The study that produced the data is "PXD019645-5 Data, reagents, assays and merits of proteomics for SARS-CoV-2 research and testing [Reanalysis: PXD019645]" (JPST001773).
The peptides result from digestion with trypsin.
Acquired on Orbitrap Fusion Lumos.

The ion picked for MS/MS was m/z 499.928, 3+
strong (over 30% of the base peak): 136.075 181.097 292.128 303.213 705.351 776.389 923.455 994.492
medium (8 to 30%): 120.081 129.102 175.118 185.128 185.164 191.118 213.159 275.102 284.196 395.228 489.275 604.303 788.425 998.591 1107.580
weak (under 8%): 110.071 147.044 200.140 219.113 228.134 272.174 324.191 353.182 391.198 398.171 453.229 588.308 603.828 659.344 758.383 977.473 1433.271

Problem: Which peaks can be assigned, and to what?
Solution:
136.075: imm Y
923.455: y8
994.492: y9
776.389: y7
303.213: y2
705.351: y6
292.128: b2
185.164: internal VL-CO
1107.580: y10
120.081: imm F
213.159: internal VL
604.303: y5
175.118: y1
191.118: internal AF-CO
275.102: b2-NH3
489.275: y4
185.128: internal LA
284.196: internal VLA
659.344: y12-NH3++
200.140: internal QV-CO
758.383: y7-H2O
219.113: internal AF
391.198: b3
603.828: y11++
353.182: y6++
228.134: internal QV
453.229: y8-H2O++
977.473: y9-NH3

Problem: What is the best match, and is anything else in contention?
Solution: YQVLAFATDADKR
Match confidence: very high

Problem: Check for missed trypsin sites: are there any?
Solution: Total missed: 1 (after K12).